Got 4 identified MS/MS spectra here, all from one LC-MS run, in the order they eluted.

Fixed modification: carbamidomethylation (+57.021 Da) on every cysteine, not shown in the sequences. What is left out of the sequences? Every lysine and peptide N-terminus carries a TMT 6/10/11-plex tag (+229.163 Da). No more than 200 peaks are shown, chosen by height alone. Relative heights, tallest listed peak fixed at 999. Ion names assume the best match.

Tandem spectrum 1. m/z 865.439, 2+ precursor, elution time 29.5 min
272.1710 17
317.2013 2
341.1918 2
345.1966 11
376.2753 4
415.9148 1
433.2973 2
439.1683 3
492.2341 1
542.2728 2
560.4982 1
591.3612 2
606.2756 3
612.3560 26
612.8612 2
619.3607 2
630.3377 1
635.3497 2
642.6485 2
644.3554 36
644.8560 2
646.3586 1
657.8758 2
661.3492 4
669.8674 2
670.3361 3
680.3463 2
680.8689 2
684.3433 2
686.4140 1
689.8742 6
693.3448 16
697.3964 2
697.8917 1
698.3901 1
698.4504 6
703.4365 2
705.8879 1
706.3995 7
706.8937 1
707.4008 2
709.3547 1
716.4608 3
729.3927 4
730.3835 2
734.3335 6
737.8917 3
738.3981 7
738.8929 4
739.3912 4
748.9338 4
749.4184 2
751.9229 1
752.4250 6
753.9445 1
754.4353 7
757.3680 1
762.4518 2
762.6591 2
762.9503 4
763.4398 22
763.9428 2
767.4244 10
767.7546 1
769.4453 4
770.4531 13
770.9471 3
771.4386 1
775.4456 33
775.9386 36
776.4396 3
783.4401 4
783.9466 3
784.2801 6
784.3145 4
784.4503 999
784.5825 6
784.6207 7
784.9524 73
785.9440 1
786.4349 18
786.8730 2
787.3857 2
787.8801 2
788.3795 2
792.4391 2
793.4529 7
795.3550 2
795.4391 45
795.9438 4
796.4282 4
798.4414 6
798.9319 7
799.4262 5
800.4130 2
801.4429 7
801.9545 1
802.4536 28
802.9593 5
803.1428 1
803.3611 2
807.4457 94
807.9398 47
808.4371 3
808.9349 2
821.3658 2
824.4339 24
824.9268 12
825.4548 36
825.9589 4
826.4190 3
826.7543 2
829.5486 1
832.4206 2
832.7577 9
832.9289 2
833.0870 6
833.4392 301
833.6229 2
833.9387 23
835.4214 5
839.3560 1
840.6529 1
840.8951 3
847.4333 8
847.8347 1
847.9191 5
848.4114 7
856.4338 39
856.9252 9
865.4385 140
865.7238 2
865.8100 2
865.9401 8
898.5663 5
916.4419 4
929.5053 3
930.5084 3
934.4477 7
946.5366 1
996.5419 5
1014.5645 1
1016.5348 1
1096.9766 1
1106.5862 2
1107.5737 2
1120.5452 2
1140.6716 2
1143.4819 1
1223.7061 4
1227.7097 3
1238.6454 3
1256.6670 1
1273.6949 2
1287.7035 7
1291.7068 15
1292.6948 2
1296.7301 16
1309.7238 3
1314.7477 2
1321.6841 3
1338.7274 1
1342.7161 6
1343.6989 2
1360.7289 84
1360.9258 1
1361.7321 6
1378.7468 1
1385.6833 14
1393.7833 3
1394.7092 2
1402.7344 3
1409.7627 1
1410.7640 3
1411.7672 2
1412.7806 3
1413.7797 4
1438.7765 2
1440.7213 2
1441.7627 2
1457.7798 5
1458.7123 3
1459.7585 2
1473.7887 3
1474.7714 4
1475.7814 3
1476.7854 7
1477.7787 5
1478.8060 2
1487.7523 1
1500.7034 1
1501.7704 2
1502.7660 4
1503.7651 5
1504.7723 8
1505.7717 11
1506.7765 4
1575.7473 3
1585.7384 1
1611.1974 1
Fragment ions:
  833.4392 precursor-CH4SO++
  865.4385 precursor++
  1360.7289 b8-H3PO4+
  856.4338 precursor-H2O++
  644.3554 y9-H3PO4++
  833.9387 precursor-CH4SO++ 13C
  272.1710 y2+
  693.3448 y9++
  1291.7068 b7+
  1385.6833 y9+
  345.1966 b1+
  856.9252 precursor-NH3++
  865.9401 precursor++ 13C
  934.4477 b6+
  1287.7035 y9-H3PO4+
  734.3335 b4+
  698.4504 y4-H3PO4+
  1361.7321 b8-H3PO4+ 13C
  898.5663 y6-H3PO4+
  996.5419 y6+
  1457.7798 b9-H3PO4+
  729.3927 b9-H3PO4++
  796.4282 y4+
  661.3492 y9-CH4SO++
  916.4419 b6-H2O+
  1458.7123 b8+
  1227.7097 b7-CH4SO+
  606.2756 b3+
  439.1683 y3+
  1238.6454 y8+
  1321.6841 y9-CH4SO+
  670.3361 b4-CH4SO+
  1140.6716 y8-H3PO4+
  1273.6949 b7-H2O+
  821.3658 b5+
  803.3611 b5-H2O+
  1107.5737 y7-NH3+
  341.1918 y3-H3PO4+
  1394.7092 b8-CH4SO+
  680.8689 b8-H3PO4++
  1106.5862 y7-H2O+
  542.2728 b3-CH4SO+
  644.8560 y9-H3PO4++ 13C
  684.3433 y9-H2O++
  317.2013 a1+
  646.3586 b7++
  492.2341 b2+
  757.3680 b5-CH4SO+
Peptide: DM(+15.99)NQSIKS(+79.97)PR
ID confidence: 0.90
Next best: nothing close
Mods: oxidation on M2 and phosphorylation on S8
Calculated monoisotopic mass: 1728.8636 Da
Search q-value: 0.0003

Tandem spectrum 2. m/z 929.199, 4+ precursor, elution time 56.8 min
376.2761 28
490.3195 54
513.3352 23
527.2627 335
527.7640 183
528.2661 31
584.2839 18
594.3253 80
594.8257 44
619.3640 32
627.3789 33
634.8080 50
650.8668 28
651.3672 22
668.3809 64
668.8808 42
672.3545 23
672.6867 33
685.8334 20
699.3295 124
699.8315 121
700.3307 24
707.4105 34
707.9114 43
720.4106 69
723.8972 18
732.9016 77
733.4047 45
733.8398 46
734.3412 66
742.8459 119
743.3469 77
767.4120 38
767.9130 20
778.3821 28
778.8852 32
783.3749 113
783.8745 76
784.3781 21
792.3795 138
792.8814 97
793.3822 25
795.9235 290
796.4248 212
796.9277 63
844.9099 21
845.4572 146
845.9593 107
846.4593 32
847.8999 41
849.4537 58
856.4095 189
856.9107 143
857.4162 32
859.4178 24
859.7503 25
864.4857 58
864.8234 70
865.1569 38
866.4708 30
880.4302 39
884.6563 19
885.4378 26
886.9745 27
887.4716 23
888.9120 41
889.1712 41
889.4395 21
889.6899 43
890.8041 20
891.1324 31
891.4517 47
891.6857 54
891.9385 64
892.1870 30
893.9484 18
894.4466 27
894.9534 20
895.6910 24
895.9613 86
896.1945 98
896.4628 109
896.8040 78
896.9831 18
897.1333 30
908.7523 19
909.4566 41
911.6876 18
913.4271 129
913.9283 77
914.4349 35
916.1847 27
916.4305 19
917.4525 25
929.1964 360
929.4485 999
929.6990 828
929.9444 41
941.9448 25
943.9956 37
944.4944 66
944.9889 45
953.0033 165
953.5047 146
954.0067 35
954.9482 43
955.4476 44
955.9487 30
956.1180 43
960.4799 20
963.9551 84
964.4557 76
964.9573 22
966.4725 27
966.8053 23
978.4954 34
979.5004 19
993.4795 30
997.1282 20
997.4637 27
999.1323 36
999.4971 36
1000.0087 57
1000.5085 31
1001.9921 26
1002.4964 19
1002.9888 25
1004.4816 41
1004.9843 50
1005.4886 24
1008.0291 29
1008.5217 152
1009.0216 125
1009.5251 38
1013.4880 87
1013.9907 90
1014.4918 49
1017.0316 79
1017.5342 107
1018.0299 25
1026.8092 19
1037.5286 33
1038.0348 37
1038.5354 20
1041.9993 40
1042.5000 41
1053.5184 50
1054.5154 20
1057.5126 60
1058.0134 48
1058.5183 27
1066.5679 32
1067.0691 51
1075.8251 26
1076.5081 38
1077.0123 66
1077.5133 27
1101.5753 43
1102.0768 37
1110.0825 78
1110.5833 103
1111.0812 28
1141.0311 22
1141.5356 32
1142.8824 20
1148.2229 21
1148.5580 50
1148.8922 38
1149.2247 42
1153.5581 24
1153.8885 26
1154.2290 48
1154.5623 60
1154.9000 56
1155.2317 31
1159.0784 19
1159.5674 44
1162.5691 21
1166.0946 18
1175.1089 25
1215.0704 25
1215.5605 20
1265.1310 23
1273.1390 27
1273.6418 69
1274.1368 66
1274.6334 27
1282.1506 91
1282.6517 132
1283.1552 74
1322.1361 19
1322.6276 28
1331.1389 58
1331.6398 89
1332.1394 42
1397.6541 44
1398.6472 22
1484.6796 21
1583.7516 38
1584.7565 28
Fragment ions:
  929.4485 precursor++++ 13C
  929.6990 precursor++++ 13C2
  929.1964 precursor++++
  527.2627 b7++
  795.9235 y10-H3PO4++
  796.4248 y10-H3PO4++ 13C
  856.4095 b13++
  527.7640 b7++ 13C
  953.0033 y13-H3PO4++
  953.5047 y13-H3PO4++ 13C
  845.4572 y11-H3PO4++
  856.9107 b13++ 13C
  792.3795 b12++
  1282.6517 y19-H3PO4++ 13C
  913.4271 b14++
  699.3295 b10++
  699.8315 b10++ 13C
  742.8459 b11++
  783.3749 b12-H2O++
  845.9593 y11-H3PO4++ 13C
  1017.5342 y14-H3PO4++ 13C
  1110.5833 y16-H3PO4++ 13C
  792.8814 b12++ 13C
  1282.1506 y19-H3PO4++
  1013.9907 b16++ 13C
  1331.6398 y19++ 13C
  1013.4880 b16++
  963.9551 b15++
  1017.0316 y14-H3PO4++
  1110.0825 y16-H3PO4++
  913.9283 b14++ 13C
  732.9016 y8++
  743.3469 b11++ 13C
  783.8745 b12-H2O++ 13C
  964.4557 b15++ 13C
  1283.1552 y19-H3PO4++ 13C2
  720.4106 y4+
  1077.0123 b18-H3PO4++ 13C
  734.3412 b11-H2O++ 13C
  668.3809 y7++
  796.9277 y10-H3PO4++ 13C2
  1057.5126 y14-NH3++
  849.4537 y5+
  1331.1389 y19++
  490.3195 y2+
  1067.0691 y15-H3PO4++ 13C
  634.8080 b9++
  1053.5184 b7+
  1004.9843 b16-H2O++ 13C
  1014.4918 b16++ 13C2
  1058.0134 y14-NH3++ 13C
  733.8398 b11-H2O++
  733.4047 y8++ 13C
  1397.6541 b10+
  955.4476 b15-H2O++ 13C
  954.9482 b15-H2O++
  1332.1394 y19++ 13C2
  668.8808 y7++ 13C
  847.8999 b13-NH3++
  1004.4816 b16-H2O++
  1042.5000 b17++ 13C
  929.9444 precursor++++ 13C3
  1041.9993 b17++
  767.4120 y9-H3PO4++
  1076.5081 b18-H3PO4++
  1583.7516 b12+
  914.4349 b14++ 13C2
  954.0067 y13-H3PO4++ 13C2
  978.4954 y6+
  846.4593 y11-H3PO4++ 13C2
  1066.5679 y15-H3PO4++
  619.3640 y3+
  1141.5356 b19-H3PO4++ 13C
  857.4162 b13++ 13C2
  528.2661 b7++ 13C2
  993.4795 y13-NH3++
  955.9487 b15-H2O++ 13C2
  1584.7565 b12+ 13C
  376.2761 y1+
  1111.0812 y16-H3PO4++ 13C2
  1322.6276 y19-H2O++ 13C
  1058.5183 y14-NH3++ 13C2
  1077.5133 b18-H3PO4++ 13C2
  894.4466 y11++
  1001.9921 y13++
  885.4378 y11-H2O++
  1215.0704 y17-NH3++
  1018.0299 y14-H3PO4++ 13C2
  793.3822 b12++ 13C2
  1005.4886 b16-H2O++ 13C2
  700.3307 b10++ 13C2
  1141.0311 b19-H3PO4++
  1398.6472 b10+ 13C
  964.9573 b15++ 13C2
  1484.6796 b11+
  844.9099 y10++
  784.3781 b12-H2O++ 13C2
  894.9534 y11++ 13C
  960.4799 y6-H2O+
  767.9130 y9-H3PO4++ 13C
  1054.5154 b7+ 13C
  1322.1361 y19-H2O++
  1002.4964 y13++ 13C
  979.5004 y6+ 13C
  1159.0784 y16++
  723.8972 y8-H2O++
  584.2839 b8++
Peptide: RNTSSYDNTESVQNTVGS(+79.97)EKEETENK
ID confidence: 0.99
Next best: nothing close
Mods: phosphorylation on S18
Calculated monoisotopic mass: 3712.7674 Da
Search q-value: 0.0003

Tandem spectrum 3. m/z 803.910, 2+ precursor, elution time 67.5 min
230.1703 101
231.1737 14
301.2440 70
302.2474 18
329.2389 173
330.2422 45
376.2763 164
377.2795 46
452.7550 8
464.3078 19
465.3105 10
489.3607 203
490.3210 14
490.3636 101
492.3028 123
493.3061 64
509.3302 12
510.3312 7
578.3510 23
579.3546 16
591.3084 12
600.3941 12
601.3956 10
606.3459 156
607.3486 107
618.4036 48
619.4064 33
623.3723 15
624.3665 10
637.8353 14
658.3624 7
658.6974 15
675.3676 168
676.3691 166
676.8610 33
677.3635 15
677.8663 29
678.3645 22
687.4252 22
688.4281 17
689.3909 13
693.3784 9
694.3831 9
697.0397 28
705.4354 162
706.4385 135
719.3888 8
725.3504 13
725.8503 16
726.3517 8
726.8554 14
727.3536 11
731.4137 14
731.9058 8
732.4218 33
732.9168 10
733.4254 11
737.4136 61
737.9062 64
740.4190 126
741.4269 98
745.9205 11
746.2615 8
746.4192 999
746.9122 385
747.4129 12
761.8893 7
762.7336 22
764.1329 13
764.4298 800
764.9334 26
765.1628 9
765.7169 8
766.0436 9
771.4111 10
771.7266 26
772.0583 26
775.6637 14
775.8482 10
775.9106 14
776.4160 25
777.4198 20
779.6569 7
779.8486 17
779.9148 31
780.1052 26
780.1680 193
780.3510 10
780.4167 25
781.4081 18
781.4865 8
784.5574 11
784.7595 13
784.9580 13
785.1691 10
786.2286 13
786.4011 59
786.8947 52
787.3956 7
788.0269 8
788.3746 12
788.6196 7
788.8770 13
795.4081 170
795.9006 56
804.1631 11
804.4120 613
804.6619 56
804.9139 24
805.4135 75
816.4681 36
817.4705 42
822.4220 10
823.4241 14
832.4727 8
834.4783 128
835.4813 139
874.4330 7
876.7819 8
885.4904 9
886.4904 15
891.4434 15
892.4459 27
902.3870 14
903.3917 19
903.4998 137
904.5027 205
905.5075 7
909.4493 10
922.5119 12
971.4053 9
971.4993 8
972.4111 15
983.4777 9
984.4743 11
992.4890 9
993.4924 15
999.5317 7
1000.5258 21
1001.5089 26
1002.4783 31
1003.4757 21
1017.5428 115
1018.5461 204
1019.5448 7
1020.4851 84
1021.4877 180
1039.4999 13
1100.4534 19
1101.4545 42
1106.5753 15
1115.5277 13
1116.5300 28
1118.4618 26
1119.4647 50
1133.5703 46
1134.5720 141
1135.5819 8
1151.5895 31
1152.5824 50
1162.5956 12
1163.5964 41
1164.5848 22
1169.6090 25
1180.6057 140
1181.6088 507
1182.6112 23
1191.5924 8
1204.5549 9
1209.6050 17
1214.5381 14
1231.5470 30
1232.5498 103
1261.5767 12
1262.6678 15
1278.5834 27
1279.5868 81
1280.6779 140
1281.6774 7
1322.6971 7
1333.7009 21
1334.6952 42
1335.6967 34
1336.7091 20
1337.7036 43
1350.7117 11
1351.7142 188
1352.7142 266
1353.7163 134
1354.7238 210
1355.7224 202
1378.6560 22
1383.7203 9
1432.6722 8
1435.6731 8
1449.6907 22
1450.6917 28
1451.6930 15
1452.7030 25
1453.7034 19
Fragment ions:
  489.3607 y2+
  329.2389 b1+
  675.3676 b4-H3PO4+
  376.2763 y1+
  705.4354 y4+
  606.3459 b3+
  1180.6057 y8-H3PO4+
  903.4998 y6-H3PO4+
  706.4385 y4+ 13C
  834.4783 y5+
  492.3028 b2+
  1017.5428 y7-H3PO4+
  607.3486 b3+ 13C
  230.1703 whole tag
  490.3636 y2+ 13C
  1020.4851 b7-H3PO4+
  301.2440 a1+
  493.3061 b2+ 13C
  618.4036 y3+
  377.2795 y1+ 13C
  1133.5703 b8-H3PO4+
  330.2422 b1+ 13C
  816.4681 y5-H2O+
  619.4064 y3+ 13C
  1231.5470 b8+
  1278.5834 y8+
  1118.4618 b7+
  578.3510 a3+
  687.4252 y4-H2O+
  464.3078 a2+
  1100.4534 b7-H2O+
  302.2474 a1+ 13C
  688.4281 y4-H2O+ 13C
  579.3546 a3+ 13C
  891.4434 b6-H3PO4+
  902.3870 b5+
  231.1737 whole tag 13C
  1115.5277 y7+
  600.3941 y3-H2O+
  465.3105 a2+ 13C
  601.3956 y3-H2O+ 13C
  971.4053 b6-H2O+
Peptide: VYNS(+79.97)ESELK
ID confidence: 0.99
Next best: nothing close
Mods: phosphorylation on S4
Calculated monoisotopic mass: 1605.8057 Da
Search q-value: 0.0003

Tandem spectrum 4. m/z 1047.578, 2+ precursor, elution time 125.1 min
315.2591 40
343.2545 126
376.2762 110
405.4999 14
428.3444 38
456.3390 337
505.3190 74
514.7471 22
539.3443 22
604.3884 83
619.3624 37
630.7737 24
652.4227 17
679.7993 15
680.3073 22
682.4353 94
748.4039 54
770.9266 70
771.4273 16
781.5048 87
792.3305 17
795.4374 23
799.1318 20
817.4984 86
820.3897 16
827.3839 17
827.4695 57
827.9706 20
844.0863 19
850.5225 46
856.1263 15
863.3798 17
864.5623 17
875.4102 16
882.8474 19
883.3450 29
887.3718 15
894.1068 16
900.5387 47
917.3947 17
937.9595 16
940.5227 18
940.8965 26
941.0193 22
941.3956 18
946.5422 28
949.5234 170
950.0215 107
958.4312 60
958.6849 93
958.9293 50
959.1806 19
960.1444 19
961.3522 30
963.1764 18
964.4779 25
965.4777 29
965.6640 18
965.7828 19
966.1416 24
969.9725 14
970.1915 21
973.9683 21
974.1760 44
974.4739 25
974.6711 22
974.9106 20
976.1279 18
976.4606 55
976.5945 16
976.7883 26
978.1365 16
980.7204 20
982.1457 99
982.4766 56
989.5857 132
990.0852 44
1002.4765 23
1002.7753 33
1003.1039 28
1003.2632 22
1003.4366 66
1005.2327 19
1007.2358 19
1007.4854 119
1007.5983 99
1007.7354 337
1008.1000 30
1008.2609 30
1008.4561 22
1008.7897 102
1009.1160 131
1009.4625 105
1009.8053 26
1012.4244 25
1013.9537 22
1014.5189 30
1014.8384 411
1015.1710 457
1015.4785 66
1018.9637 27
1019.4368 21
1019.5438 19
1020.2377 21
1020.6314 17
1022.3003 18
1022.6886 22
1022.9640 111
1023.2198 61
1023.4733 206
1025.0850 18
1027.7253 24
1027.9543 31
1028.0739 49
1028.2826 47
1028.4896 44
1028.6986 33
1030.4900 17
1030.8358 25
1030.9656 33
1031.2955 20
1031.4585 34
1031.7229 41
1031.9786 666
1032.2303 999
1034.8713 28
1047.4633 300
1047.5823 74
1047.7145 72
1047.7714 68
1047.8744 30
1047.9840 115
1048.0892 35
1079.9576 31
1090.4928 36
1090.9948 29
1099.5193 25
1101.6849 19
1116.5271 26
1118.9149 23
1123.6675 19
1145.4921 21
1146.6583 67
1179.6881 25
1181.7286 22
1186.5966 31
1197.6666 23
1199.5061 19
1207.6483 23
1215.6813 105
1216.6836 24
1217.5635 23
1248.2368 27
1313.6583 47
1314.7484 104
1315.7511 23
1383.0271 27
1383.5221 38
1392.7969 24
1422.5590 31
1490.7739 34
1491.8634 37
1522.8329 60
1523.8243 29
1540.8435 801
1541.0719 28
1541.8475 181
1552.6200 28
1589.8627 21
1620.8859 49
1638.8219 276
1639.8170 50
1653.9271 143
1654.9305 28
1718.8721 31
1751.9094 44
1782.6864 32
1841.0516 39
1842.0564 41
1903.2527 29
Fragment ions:
  1540.8435 y12-H3PO4+
  456.3390 b2+
  1638.8219 y12+
  1541.8475 y12-H3PO4+ 13C
  1653.9271 y13-H3PO4+
  343.2545 b1+
  376.2762 y1+
  1215.6813 y9-H3PO4+
  1314.7484 y10-H3PO4+
  682.4353 b4+
  781.5048 b5+
  817.4984 y5+
  604.3884 y3+
  505.3190 y2+
  1047.5823 precursor++
  770.9266 y12-H3PO4++
  1146.6583 y8+
  827.4695 y13-H3PO4++
  1639.8170 y12+ 13C
  1313.6583 y9+
  850.5225 b6-H3PO4+
  1751.9094 y13+
  315.2591 a1+
  428.3444 a2+
  1491.8634 b12-H3PO4+
  1490.7739 b11+
  1718.8721 b13+
  946.5422 y6+
  1654.9305 y13-H3PO4+ 13C
  1179.6881 b9-H3PO4+
  1392.7969 b11-H3PO4+
  1216.6836 y9-H3PO4+ 13C
  1315.7511 y10-H3PO4+ 13C
  827.9706 y13-H3PO4++ 13C
  771.4273 y12-H3PO4++ 13C
Peptide: IIPEVS(+79.97)VTENVVEK
ID confidence: 0.98
Next best: nothing close
Mods: phosphorylation on S6
Calculated monoisotopic mass: 2093.1427 Da
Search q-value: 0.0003

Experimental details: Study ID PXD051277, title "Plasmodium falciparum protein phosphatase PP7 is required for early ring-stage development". Sample organism: Plasmodium falciparum 3D7. The sample: strain: 3D7 DiCre PP7-HA:loxP; material: schizonts (saponin-lysed parasite pellet); medium: RPMI 1640 with Albumax II in human erythrocytes; extract: SMOAC phosphopeptide enrichment, basic reversed-phase fractionation; tmt channels: vehicle (DMSO) vs rapamycin-induced PP7 disruption, 5 each; fraction: fraction 4. Proteins were proteolysed with trypsin. Which instrument and fragmentation? Orbitrap Eclipse and CID.